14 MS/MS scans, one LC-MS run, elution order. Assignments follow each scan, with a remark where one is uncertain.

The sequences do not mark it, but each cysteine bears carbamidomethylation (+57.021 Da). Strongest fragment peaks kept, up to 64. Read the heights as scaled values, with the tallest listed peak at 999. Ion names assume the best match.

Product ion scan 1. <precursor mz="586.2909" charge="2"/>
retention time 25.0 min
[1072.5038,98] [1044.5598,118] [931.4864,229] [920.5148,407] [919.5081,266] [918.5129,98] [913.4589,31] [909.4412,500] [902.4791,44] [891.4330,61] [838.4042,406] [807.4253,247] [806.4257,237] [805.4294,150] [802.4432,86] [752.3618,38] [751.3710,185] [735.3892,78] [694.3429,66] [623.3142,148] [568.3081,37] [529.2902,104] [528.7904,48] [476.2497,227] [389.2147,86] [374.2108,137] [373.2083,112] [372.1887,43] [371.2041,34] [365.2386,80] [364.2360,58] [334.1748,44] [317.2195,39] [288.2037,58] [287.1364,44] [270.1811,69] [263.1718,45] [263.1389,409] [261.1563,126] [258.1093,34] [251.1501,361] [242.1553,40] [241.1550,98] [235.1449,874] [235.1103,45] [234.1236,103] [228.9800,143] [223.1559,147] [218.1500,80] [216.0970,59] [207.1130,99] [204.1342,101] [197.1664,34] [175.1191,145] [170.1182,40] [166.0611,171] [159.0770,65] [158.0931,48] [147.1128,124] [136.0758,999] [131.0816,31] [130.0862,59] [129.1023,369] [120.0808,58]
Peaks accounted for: 120.0808 immonium F, 129.1023 y1-H2O, 130.0862 y1-NH3, 131.0816 int AS-CO, 136.0758 immonium Y, 147.1128 y1, 159.0770 int AS, 204.1342 y2, 216.0970 int SQ, 235.1449 a2, 261.1563 y3, 263.1389 b2, 287.1364 int ASGA, 334.1748 b3, 371.2041 y4-H2O, 372.1887 y4-NH3, 389.2147 y4, 476.2497 y5, 623.3142 y6, 751.3710 y8, 838.4042 y9, 891.4330 y10-H2O, 909.4412 y10, 1072.5038 y11
Proposed peptide: VYASGAFSQGGK (99%)
Elemental formula: C52H78N14O17

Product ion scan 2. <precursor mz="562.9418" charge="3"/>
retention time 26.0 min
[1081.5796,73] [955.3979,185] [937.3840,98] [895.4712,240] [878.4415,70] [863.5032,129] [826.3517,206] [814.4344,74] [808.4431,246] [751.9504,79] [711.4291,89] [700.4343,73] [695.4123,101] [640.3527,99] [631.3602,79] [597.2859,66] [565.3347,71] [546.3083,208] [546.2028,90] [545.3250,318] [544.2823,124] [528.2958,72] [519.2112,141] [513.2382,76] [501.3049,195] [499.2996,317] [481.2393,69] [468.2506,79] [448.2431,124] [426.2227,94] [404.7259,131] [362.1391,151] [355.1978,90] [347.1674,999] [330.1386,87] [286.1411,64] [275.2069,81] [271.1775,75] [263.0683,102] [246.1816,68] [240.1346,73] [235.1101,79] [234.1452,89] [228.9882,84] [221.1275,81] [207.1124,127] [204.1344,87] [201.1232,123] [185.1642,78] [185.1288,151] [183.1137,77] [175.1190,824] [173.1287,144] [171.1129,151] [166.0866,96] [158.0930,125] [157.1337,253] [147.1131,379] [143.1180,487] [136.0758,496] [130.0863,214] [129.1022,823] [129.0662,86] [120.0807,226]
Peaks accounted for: 158.0930 y1-NH3, 173.1287 a2, 175.1190 y1, 183.1137 b2-H2O, 201.1232 b2, 355.1978 int VSPA, 404.7259 y7++, 426.2227 y3, 448.2431 y8++, 640.3527 y5, 808.4431 y7, 878.4415 y8-NH3, 895.4712 y8, 1081.5796 y10
Proposed peptide: LSEEM[Oxidation]SVSPATLHNR (99%)
Elemental formula: C69H115N21O26S

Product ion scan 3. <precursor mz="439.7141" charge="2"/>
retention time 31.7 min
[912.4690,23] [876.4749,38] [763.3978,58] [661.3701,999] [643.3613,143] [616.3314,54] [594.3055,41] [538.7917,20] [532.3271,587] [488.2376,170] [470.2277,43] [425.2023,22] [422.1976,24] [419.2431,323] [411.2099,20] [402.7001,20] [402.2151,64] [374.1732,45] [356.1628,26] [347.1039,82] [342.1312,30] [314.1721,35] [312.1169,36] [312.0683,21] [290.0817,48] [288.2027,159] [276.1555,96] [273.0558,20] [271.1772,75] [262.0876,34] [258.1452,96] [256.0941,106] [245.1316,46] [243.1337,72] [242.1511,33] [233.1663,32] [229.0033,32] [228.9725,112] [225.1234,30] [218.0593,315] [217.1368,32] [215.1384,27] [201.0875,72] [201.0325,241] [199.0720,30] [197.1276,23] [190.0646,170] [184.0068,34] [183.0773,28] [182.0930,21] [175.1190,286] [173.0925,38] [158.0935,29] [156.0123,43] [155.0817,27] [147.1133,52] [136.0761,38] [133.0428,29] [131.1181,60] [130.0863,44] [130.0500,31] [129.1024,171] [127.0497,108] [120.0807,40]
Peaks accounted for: 133.0428 immonium C(cam), 158.0935 y1-NH3, 175.1190 y1, 190.0646 a2, 215.1384 int EL-CO, 217.1368 int LM-CO, 218.0593 b2, 225.1234 int EL-H2O, 243.1337 int EL, 245.1316 int LM, 262.0876 int CE-CO, 271.1772 y2-NH3, 288.2027 y2, 290.0817 int CE, 347.1039 b3, 356.1628 int ELM-H2O, 374.1732 int ELM, 402.2151 y3-NH3, 419.2431 y3, 532.3271 y4, 643.3613 y5-H2O, 661.3701 y5
Proposed peptide: GCELMLR (99%)
Elemental formula: C35H63N11O11S2

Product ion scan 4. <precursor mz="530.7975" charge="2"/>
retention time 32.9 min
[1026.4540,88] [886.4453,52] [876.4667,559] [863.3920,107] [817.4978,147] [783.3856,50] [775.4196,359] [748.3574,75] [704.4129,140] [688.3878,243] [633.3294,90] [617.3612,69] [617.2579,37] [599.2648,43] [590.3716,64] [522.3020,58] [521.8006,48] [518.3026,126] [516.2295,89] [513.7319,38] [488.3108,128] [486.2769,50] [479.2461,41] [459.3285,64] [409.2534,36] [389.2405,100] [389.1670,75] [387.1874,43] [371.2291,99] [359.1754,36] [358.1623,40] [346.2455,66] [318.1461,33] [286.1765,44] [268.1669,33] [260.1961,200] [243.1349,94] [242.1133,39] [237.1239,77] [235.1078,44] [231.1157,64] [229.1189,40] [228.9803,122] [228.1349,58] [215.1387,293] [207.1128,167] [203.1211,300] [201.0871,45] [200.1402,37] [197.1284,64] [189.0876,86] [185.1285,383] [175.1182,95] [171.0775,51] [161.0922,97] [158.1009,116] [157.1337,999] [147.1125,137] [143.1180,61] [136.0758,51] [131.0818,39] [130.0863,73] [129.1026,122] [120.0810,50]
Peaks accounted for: 129.1026 y1-H2O, 130.0863 y1-NH3, 147.1125 y1, 157.1337 a2, 161.0922 int TS-CO, 171.0775 int TS-H2O, 185.1285 b2, 189.0876 int TS, 197.1284 int LT-H2O, 201.0871 int AE, 215.1387 int LT, 229.1189 int EV, 243.1349 int EI, 260.1961 y2, 268.1669 b3-H2O, 286.1765 b3, 358.1623 int EVE, 371.2291 y3-H2O, 387.1874 int SAEV, 389.1670 int TSAE, 389.2405 y3, 486.2769 y9-H2O++, 488.3108 y4, 688.3878 y6, 775.4196 y7, 783.3856 b8-H2O, 876.4667 y8
Proposed peptide: ALTSAEVEIK (99%)
Elemental formula: C46H81N11O17

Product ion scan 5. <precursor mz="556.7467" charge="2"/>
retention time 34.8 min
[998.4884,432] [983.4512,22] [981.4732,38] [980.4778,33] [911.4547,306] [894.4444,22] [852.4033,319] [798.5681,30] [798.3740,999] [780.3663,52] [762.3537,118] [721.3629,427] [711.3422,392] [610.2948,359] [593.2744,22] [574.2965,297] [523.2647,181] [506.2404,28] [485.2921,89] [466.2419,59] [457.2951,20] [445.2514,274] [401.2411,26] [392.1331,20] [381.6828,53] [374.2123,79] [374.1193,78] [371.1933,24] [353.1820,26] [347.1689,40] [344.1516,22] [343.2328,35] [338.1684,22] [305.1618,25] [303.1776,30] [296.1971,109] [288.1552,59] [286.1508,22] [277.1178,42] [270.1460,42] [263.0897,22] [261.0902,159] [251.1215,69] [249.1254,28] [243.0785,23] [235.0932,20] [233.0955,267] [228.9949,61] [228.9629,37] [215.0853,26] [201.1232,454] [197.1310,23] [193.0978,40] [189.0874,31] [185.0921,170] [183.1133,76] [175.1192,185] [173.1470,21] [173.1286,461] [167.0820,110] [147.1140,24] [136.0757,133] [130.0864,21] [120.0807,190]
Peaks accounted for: 120.0807 immonium F, 175.1192 y1, 233.0955 a2, 243.0785 b2-H2O, 261.0902 b2, 286.1508 y2-NH3, 303.1776 y2, 374.1193 b3-H2O, 374.2123 y3, 392.1331 b3, 445.2514 y4, 574.2965 y5, 721.3629 y6, 852.4033 y7, 983.4512 y8
Proposed peptide: EMMFEAAQR (99%)
Elemental formula: C46H73N13O15S2

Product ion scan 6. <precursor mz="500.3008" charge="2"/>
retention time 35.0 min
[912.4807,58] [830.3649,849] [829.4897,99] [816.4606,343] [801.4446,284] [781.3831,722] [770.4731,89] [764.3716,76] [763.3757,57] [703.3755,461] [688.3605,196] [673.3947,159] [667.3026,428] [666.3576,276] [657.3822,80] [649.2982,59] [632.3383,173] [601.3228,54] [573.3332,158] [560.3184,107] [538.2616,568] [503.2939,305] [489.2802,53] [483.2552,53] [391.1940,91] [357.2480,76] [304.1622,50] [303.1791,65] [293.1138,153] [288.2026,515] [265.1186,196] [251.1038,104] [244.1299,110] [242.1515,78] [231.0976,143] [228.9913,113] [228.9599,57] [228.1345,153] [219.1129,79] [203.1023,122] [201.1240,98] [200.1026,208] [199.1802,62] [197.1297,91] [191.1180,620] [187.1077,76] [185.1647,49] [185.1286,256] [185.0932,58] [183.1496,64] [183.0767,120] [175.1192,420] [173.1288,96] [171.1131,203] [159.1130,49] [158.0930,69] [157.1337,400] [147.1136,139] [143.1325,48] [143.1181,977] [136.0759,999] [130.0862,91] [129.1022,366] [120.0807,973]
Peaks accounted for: 143.1181 a2, 158.0930 y1-NH3, 171.1131 b2, 175.1192 y1, 228.1345 b3, 303.1791 y3, 489.2802 y5, 560.3184 y6, 673.3947 y7, 829.4897 y9
Proposed peptide: VAGVLASVGAR (99%)
Elemental formula: C43H78N14O13

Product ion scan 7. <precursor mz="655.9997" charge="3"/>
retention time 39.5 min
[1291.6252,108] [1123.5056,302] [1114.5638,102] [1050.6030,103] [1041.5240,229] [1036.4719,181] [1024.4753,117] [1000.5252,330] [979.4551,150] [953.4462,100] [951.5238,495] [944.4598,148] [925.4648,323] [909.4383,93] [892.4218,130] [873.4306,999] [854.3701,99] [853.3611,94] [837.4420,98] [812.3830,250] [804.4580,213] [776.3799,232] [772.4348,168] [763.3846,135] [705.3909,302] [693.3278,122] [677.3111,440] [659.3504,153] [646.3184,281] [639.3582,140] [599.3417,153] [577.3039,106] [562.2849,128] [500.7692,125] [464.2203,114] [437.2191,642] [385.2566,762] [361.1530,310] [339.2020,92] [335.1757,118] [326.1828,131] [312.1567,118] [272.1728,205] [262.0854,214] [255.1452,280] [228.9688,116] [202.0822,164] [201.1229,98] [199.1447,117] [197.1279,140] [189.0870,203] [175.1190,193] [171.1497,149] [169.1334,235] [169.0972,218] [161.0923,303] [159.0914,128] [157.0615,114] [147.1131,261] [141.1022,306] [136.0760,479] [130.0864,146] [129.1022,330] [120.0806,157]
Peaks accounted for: 129.1022 y1-H2O, 130.0864 y1-NH3, 136.0760 immonium Y, 147.1131 y1, 201.1229 y2-NH3, 312.1567 int PVD, 437.2191 y8++, 464.2203 y9-NH3++, 562.2849 y5, 677.3111 y6, 776.3799 y7, 812.3830 b6, 873.4306 y8, 925.4648 b7, 944.4598 y9, 1041.5240 y10
Proposed peptide: YYKEVELPAPVDENTAK (99%)
Elemental formula: C89H136N20O30
Probably co-isolated: VVNPMLAEGQVR/2 at m/z 656.86, with 175.1190 y1, 199.1447 b2, 659.3504 y6, 772.4348 y7, 1000.5252 y9, 1114.5638 y10

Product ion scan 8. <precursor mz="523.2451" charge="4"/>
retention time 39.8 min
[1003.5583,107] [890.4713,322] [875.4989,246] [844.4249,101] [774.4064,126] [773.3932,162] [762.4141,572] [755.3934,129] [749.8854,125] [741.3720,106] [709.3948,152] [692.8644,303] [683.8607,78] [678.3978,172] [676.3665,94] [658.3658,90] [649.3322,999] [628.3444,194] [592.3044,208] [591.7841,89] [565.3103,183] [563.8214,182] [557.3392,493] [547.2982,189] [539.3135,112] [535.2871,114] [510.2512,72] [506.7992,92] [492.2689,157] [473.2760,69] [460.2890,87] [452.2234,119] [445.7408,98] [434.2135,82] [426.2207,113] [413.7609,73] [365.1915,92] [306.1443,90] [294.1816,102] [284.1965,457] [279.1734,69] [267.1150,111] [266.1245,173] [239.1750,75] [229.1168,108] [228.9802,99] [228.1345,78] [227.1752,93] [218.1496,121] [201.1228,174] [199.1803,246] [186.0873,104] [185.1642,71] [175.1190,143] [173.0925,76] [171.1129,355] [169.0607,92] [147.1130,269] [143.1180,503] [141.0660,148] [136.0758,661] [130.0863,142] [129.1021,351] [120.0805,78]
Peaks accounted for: 136.0758 immonium Y, 175.1190 y1, 267.1150 a2, 426.2207 y4, 510.2512 y9++, 539.3135 y5, 591.7841 y10++, 676.3665 y6
Proposed peptide: MYVCGPTVYDEVHIGHGR (90%)
Elemental formula: C91H136N26O27S2

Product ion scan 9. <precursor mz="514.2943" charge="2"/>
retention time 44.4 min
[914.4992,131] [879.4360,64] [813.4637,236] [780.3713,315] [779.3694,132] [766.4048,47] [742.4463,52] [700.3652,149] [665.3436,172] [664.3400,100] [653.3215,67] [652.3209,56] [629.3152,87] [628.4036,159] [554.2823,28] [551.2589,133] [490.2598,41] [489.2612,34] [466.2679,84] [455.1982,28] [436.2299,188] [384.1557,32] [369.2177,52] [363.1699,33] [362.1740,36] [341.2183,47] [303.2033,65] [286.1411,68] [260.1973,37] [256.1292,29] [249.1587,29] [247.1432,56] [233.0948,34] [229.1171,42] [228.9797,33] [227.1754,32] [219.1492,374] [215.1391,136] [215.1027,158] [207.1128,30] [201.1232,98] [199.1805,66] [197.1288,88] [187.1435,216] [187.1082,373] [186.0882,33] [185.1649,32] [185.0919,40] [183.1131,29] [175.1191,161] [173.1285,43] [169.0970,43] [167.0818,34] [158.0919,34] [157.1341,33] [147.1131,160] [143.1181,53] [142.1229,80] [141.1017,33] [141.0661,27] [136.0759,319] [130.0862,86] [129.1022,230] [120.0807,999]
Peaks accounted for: 129.1022 y1-H2O, 130.0862 y1-NH3, 136.0759 immonium Y, 147.1131 y1, 187.1435 a2, 197.1288 b2-H2O, 215.1391 b2, 303.2033 y3, 384.1557 int YYG, 466.2679 y4, 700.3652 y6, 914.4992 y8
Proposed peptide: ITLAYYGVK (99%)
Elemental formula: C50H78N10O13

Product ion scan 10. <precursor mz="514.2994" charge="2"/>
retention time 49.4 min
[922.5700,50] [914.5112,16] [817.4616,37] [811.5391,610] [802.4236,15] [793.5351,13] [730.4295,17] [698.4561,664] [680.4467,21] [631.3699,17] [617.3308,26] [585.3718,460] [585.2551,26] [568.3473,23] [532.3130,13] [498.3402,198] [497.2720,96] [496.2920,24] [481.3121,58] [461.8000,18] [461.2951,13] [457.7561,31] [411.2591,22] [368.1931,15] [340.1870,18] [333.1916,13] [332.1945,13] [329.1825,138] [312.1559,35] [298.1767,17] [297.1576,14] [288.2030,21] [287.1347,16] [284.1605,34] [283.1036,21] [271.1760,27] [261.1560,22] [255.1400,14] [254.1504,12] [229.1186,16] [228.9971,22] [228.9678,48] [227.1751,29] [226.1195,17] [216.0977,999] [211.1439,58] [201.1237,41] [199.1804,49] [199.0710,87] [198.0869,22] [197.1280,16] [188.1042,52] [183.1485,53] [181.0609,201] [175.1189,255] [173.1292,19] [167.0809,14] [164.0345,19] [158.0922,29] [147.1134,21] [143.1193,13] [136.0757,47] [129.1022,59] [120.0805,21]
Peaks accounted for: 129.1022 y1-H2O, 147.1134 y1, 183.1485 a2, 211.1439 b2, 298.1767 b3, 333.1916 y2, 411.2591 b4, 457.7561 y8++, 617.3308 y5, 730.4295 y6, 817.4616 y7, 914.5112 y8
Proposed peptide: IPSIGQVWK (90%)
Elemental formula: C49H78N12O12

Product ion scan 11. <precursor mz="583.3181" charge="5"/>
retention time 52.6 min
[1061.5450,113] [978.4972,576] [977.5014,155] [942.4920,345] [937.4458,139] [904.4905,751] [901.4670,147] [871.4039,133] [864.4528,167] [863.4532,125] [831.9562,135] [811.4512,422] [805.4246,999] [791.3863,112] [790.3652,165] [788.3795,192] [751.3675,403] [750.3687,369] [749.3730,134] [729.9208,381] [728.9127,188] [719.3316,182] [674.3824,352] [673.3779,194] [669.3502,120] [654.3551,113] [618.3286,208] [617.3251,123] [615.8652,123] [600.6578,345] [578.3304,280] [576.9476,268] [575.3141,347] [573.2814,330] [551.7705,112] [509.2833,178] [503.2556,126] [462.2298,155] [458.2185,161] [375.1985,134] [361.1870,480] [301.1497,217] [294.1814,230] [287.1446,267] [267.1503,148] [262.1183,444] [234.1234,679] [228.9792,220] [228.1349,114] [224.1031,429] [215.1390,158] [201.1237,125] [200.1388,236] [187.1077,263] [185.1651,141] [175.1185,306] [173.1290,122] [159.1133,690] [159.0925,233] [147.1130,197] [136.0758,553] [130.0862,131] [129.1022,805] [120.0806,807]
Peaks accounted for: 175.1185 y1, 287.1446 y5++, 458.2185 y4-H2O, 509.2833 y5-CH4SO, 573.2814 y5, 600.6578 y16+++, 617.3251 b12-NH3++, 654.3551 b13++, 788.3795 b8, 831.9562 y15++, 901.4670 b9
Proposed peptide: KGGTIEDSILVHGLVLDKEVVHPGM[Oxidation]PR (90%)
Elemental formula: C128H214N36O39S

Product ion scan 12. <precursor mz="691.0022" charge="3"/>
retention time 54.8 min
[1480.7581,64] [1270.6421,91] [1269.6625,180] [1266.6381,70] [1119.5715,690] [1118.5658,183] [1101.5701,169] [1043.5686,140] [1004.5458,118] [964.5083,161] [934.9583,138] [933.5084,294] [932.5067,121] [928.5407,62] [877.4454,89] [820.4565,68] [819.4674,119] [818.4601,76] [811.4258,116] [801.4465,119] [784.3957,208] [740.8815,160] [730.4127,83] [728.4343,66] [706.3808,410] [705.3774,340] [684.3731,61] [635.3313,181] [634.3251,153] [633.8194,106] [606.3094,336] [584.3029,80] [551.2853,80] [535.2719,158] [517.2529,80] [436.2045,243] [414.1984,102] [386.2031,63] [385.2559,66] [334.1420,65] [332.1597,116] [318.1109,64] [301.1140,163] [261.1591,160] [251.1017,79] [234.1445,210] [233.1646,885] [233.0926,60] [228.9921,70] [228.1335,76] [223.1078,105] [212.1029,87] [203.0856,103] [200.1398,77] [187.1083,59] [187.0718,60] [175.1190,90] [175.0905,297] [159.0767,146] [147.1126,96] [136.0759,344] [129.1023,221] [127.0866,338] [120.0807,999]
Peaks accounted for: 136.0759 immonium Y, 175.1190 y1, 551.2853 y9++, 635.3313 y11++, 730.4127 y6, 740.8815 y13++, 801.4465 y7, 964.5083 y8, 1101.5701 y9, 1269.6625 y11, 1480.7581 y13
Proposed peptide: AM[Oxidation]DSVAPNPAHYALAELER (55%); or AMDSVAP[Oxidation]NPAHYALAELER (35%)
The peaks do not settle the modification site.

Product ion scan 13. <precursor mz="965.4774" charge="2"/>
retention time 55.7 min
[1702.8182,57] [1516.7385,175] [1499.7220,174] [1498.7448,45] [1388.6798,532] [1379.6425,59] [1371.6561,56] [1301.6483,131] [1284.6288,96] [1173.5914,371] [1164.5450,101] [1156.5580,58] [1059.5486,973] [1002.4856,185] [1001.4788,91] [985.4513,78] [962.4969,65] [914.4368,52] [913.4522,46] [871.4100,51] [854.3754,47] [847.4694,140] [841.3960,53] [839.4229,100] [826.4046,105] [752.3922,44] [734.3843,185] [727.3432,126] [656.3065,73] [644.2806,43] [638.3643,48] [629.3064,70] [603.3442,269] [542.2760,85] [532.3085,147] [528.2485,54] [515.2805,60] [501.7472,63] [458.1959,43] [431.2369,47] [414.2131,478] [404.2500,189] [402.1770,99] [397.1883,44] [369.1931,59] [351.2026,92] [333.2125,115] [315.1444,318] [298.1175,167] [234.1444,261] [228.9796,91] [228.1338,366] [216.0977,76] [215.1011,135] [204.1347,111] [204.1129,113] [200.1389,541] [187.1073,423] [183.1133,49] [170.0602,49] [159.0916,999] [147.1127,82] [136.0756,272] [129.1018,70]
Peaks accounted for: 129.1018 y1-H2O, 147.1127 y1, 159.0916 immonium W, 187.1073 int VS, 200.1389 a2, 216.0977 int QS, 228.1338 b2, 234.1444 y2, 315.1444 int WQ, 333.2125 y3, 397.1883 b3-NH3, 402.1770 int WQS, 404.2500 y4, 414.2131 b3, 458.1959 int QSQN, 515.2805 y5-NH3, 528.2485 int PDLMA, 532.3085 y5, 542.2760 b4, 603.3442 y6, 629.3064 b5, 656.3065 int PDLMAQ, 734.3843 y7, 847.4694 y8, 854.3754 b7-NH3, 871.4100 b7, 962.4969 y9, 1059.5486 y10, 1156.5580 y11-NH3, 1173.5914 y11, 1284.6288 y12-NH3, 1301.6483 y12, 1371.6561 y13-NH3, 1388.6798 y13, 1499.7220 y14-NH3, 1516.7385 y14, 1702.8182 y15
Proposed peptide: NLWQSQNPDLMAQAVSK (99%)
Elemental formula: C83H132N24O27S

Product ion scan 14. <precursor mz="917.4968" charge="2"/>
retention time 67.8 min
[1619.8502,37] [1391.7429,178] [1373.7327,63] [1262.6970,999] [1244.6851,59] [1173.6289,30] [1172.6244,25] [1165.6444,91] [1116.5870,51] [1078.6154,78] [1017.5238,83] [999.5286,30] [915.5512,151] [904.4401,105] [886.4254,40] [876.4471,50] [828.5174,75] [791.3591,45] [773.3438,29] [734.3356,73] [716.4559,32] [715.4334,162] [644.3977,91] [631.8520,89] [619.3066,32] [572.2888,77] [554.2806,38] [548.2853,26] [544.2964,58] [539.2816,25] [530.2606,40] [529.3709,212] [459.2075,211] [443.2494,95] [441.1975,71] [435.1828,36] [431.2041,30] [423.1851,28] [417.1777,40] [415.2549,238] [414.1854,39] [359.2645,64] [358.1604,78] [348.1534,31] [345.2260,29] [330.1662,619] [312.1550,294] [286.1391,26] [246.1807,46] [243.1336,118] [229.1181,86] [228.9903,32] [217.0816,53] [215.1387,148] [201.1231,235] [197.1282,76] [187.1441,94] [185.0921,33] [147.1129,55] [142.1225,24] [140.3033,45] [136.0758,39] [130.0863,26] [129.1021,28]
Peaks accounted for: 129.1021 y1-H2O, 130.0863 y1-NH3, 136.0758 immonium Y, 147.1129 y1, 185.0921 int PS, 187.1441 a2, 197.1282 b2-H2O, 201.1231 int SI, 215.1387 b2, 217.0816 int TD, 229.1181 int DI, 243.1336 int IE, 246.1807 y2, 286.1391 int DGI, 312.1550 b3-H2O, 330.1662 b3, 348.1534 int PSY, 358.1604 int DIE, 359.2645 y3, 415.2549 a4, 443.2494 b4, 459.2075 int TDIE, 529.3709 y5, 544.2964 a5, 554.2806 b5-H2O, 572.2888 b5, 619.3066 int PSYSIA, 631.8520 y12++, 644.3977 y6, 715.4334 y7, 828.5174 y8, 915.5512 y9, 1078.6154 y10, 1165.6444 y11, 1244.6851 y12-H2O, 1262.6970 y12, 1373.7327 y13-H2O, 1391.7429 y13, 1619.8502 y15
Proposed peptide: LTDIEPSYSIADGILVK (99%)
Elemental formula: C83H136N18O28

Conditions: The enzyme used for digestion was trypsin. Setup: Orbitrap Exploris 480, HCD.